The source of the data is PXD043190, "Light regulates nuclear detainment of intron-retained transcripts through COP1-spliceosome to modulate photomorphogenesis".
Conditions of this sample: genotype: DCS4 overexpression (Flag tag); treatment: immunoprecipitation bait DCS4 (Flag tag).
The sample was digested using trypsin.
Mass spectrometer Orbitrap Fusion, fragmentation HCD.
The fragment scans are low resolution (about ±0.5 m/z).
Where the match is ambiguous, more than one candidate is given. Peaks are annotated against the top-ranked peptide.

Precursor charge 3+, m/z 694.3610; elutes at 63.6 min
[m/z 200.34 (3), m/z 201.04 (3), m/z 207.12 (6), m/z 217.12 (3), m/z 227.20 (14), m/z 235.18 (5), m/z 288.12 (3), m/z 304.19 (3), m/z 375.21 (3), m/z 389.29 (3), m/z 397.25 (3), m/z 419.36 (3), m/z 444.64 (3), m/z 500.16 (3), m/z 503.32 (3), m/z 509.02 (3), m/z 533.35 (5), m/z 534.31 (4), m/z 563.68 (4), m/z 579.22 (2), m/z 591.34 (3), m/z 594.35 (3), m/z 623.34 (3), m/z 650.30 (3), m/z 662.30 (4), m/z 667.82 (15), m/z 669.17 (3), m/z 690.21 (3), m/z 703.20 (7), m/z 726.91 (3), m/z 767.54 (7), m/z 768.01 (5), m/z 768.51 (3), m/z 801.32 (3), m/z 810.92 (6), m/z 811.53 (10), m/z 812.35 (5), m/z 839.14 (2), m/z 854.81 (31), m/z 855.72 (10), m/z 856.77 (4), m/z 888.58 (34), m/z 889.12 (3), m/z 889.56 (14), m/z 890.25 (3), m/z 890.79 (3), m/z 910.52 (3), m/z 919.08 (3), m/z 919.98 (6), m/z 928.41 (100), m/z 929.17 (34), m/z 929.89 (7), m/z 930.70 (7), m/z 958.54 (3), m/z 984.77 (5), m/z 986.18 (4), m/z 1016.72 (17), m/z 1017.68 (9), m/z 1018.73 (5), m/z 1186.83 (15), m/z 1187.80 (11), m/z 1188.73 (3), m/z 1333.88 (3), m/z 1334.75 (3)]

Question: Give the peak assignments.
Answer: 419.36 (y_3 +PFR) | 888.58 (y_7) | 1016.72 (y_8 +K) | 1186.83 (y_10 +GI) | 1333.88 (y_11 +F) | 667.82 (y_11++) | 703.20 (y_12++ +A) | 767.54 (y_13++ +E) | 854.81 (y_15++ +SS) | 928.41 (y_16++ +F) | 984.77 (y_17++ +I) | 227.20 (b_2 +LI) | 1017.68 (y_8 M+1) | 1187.80 (y_10 M+1)

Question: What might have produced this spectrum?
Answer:
  LIFSSEAFGIKPEENPFR | 0.99

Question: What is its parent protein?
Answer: Disease resistance protein RPP2A (RPP2A, F4JT78), residues 541 to 558; it is shared, with other genes numbering 2.

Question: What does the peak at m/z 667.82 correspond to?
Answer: m/z 667.82 is y_11++: the last 11 residues (FGIKPEENPFR), charge 2+.